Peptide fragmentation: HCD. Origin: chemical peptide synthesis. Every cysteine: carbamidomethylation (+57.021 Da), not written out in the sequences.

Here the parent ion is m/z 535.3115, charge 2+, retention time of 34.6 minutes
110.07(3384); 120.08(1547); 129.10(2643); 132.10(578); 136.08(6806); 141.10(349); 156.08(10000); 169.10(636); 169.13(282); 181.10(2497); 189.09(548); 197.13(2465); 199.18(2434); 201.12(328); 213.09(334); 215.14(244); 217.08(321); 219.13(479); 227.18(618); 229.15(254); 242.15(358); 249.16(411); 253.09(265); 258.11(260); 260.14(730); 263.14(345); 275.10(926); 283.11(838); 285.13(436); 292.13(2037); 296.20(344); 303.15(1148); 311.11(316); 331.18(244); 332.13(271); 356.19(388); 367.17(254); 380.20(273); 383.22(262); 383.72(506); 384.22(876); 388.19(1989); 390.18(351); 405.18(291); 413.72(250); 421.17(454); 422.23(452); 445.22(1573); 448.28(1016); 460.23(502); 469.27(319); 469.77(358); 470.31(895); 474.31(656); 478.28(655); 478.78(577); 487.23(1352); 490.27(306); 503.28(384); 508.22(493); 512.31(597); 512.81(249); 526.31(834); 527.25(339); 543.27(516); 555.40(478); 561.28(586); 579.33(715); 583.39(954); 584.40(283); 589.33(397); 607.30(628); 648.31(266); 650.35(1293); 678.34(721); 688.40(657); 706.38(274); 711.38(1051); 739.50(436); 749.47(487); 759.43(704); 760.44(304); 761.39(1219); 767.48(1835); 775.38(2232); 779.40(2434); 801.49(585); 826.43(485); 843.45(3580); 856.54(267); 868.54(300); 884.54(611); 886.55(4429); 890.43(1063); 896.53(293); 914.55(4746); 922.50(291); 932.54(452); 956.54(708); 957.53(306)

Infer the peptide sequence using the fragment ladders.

Precursor at m/z 535.3115 and 2+, hence neutral mass 1068.608 Da.

y series from the C-terminal end, starting value H2O + H+ (19.018):
y1 156.08: +137.06 = H
y2 303.15: +147.07 = F
y3 390.18: +87.03 = S
y4 487.23: +97.05 = P
y 843.45: +356.22 = a gap (residues unknown)
y 956.54: +113.09 = L/I
Remaining mass between the last y ion and MH+: 113.08 = L/I

b series | from N-terminus | start H+ (1.007):
b2 227.18: +226.17 = a mass that would fit L/I + L/I
b4 470.31: +243.13 = possibly D + K, or R + S (order not shown)
b5 583.39: +113.08 = L/I
b7 767.48: +184.09 = possibly P + S (order not shown)
b8 914.55: +147.07 = F
What is left from the last b ion to MH+ less water: 137.06 = H

From these steps alone: LL<243.13>LPSFH. Any L could be I.

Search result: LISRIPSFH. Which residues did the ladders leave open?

SR accounts for the 243.13 gap (calc. 243.133).
Total: 1068.608 Da calculated, 1068.608 Da from the precursor.

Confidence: 99%
Ions assigned: 110.07 imm. H, 120.08 imm. F, 156.08 y1, 199.18 a2, 227.18 b2, 285.13 y2-H2O, 296.20 b3-H2O, 303.15 y2, 390.18 y3, 413.72 y7-NH3^2, 422.23 y7^2, 470.31 b4, 478.78 y8^2, 487.23 y4, 526.31 p-H2O^2, 583.39 b5, 749.47 b7-H2O, 767.48 b7, 826.43 y7-NH3, 843.45 y7, 886.55 a8, 896.53 b8-H2O, 914.55 b8, 956.54 y8